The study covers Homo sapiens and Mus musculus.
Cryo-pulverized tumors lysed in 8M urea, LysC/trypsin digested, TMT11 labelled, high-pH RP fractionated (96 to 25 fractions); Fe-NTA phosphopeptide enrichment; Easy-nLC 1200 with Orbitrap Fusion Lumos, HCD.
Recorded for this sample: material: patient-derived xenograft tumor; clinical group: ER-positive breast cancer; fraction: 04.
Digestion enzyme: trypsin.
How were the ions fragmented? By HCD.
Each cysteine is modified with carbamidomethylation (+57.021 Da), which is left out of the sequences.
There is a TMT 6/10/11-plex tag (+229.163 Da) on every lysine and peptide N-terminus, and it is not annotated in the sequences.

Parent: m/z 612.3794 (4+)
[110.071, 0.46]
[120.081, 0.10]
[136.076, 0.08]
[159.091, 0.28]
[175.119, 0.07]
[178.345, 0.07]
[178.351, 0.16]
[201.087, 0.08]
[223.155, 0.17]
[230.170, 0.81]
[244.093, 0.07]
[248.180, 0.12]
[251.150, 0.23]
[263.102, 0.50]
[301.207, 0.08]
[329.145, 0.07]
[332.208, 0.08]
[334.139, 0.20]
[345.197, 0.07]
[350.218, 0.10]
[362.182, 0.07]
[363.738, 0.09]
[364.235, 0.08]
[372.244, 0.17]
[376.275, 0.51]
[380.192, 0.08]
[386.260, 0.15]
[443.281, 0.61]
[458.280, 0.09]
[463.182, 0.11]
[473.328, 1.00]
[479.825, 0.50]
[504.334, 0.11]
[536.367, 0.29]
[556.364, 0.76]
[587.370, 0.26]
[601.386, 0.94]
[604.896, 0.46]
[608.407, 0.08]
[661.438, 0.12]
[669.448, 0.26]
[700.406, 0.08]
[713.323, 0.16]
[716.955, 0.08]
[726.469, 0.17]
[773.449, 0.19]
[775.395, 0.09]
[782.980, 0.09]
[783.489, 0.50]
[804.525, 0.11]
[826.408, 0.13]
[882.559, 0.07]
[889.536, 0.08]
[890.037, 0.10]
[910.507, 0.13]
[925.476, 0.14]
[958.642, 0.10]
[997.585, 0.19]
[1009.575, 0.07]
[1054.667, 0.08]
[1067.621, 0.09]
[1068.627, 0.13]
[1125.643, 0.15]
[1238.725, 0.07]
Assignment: AAAILGGVDQIHIKPGAK
How sure: confident, 99%
PTMs: only the fixed ones
Formula: C103[13C]12H195N26[15N]3O28
Precursor mass error: -6.3 ppm
Bonds covered: 16 of 17
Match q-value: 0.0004
Neutral mass: 2445.488 Da
Order not fixed by the main ion series: G16-A17
Identified fragments:
[110.071, 0.46] <immonium H>
[120.081, 0.10] <unknown>
[136.076, 0.08] <unknown>
[159.091, 0.28] <unknown>
[175.119, 0.07] <unknown>
[178.345, 0.07] <unknown>
[178.351, 0.16] <unknown>
[201.087, 0.08] <unknown>
[223.155, 0.17] <internal IH-CO>
[230.170, 0.81] <cleaved tag>
[244.093, 0.07] <internal DQ>
[248.180, 0.12] <unknown>
[251.150, 0.23] <internal IH>
[263.102, 0.50] <unknown>
[301.207, 0.08] <b1>
[329.145, 0.07] <internal GGVD>
[332.208, 0.08] <unknown>
[334.139, 0.20] <unknown>
[345.197, 0.07] <unknown>
[350.218, 0.10] <unknown>
[362.182, 0.07] <unknown>
[363.738, 0.09] <unknown>
[364.235, 0.08] <internal IHI>
[372.244, 0.17] <b2>
[376.275, 0.51] <y1>
[380.192, 0.08] <unknown>
[386.260, 0.15] <unknown>
[443.281, 0.61] <b3>
[458.280, 0.09] <unknown>
[463.182, 0.11] <unknown>
[473.328, 1.00] <unknown>
[479.825, 0.50] <y5(2+)>
[504.334, 0.11] <y3>
[536.367, 0.29] <y6(2+)>
[556.364, 0.76] <b4>
[587.370, 0.26] <unknown>
[601.386, 0.94] <y4>
[604.896, 0.46] <y7(2+)>
[608.407, 0.08] <internal HIK>
[661.438, 0.12] <y8(2+)>
[669.448, 0.26] <b5>
[700.406, 0.08] <unknown>
[713.323, 0.16] <unknown>
[716.955, 0.08] <y9-NH3(2+)>
[726.469, 0.17] <b6>
[773.449, 0.19] <unknown>
[775.395, 0.09] <unknown>
[782.980, 0.09] <y10(2+)>
[783.489, 0.50] <b7>
[804.525, 0.11] <unknown>
[826.408, 0.13] <unknown>
[882.559, 0.07] <b8>
[889.536, 0.08] <y13(2+)>
[890.037, 0.10] <y13(2+) 13C>
[910.507, 0.13] <unknown>
[925.476, 0.14] <unknown>
[958.642, 0.10] <y5>
[997.585, 0.19] <b9>
[1009.575, 0.07] <unknown>
[1054.667, 0.08] <unknown>
[1067.621, 0.09] <unknown>
[1068.627, 0.13] <unknown>
[1125.643, 0.15] <b10>
[1238.725, 0.07] <b11>